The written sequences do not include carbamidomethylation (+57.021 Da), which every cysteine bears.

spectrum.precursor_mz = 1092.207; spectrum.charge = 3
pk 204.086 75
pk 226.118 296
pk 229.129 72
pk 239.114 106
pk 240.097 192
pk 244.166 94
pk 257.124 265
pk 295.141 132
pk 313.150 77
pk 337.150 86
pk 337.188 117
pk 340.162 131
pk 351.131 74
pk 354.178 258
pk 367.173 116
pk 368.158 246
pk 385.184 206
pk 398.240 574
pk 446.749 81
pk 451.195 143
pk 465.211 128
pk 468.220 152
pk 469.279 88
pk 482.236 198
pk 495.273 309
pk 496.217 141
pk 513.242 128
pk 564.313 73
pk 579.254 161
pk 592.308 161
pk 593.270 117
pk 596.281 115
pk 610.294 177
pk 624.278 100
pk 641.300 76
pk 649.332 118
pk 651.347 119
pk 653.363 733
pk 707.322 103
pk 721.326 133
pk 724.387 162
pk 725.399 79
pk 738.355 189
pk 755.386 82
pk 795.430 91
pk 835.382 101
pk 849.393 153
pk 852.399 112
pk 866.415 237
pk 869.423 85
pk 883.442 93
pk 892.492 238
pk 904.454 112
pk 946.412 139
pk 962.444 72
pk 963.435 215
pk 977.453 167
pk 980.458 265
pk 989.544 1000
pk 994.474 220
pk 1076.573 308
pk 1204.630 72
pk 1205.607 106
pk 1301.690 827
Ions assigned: {"226.118": "int(PQ)", "229.129": "int(QQ-CO)", "244.166": "y2", "257.124": "int(QQ)", "313.150": "int(PGAS)", "337.188": "int(PPAA)", "340.162": "b4", "354.178": "int(PQQ)", "385.184": "int(QQQ)", "398.240": "y4", "446.749": "y10²⁺", "451.195": "b5-NH3", "468.220": "b5", "469.279": "y5", "482.236": "int(PQQQ)", "495.273": "y11²⁺", "513.242": "int(QQQQ)", "579.254": "b6-NH3", "596.281": "b6", "610.294": "int(PQQQQ)", "651.347": "y15²⁺", "653.363": "y7", "738.355": "int(PQQQQQ)", "795.430": "y9", "852.399": "b8", "892.492": "y10", "962.444": "b9-H2O", "963.435": "b9-NH3", "980.458": "b9", "989.544": "y11", "1076.573": "y12", "1204.630": "y14", "1301.690": "y15"}
Proposed sequence: GGPQQQQQQPQQQQQQQPGASPPAAPSAPGPK
Posterior probability: 99%
Other candidates: none in contention
Molecular formula: C137H216N46O48
Theoretical neutral mass: 3273.5875 Da
Bonds covered: 15 of 31
Protein match: glutaminase (GLS, A0A6J2CK82)
Location: 86-117
Precursor neutral mass: 3273.599 Da
Order taken from the database: G1-Q4, P10-Q17, G19-A20, P26-S27, P29-G30, P31-K32

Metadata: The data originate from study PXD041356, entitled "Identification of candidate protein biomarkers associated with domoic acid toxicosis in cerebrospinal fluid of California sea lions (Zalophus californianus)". The sample was prepared from Zalophus californianus. Conditions of this sample: material: cerebrospinal fluid; setting: stranded animals in rehabilitation, collected post-mortem. Protein digestion was performed with trypsin. Instrument: Orbitrap Fusion Lumos.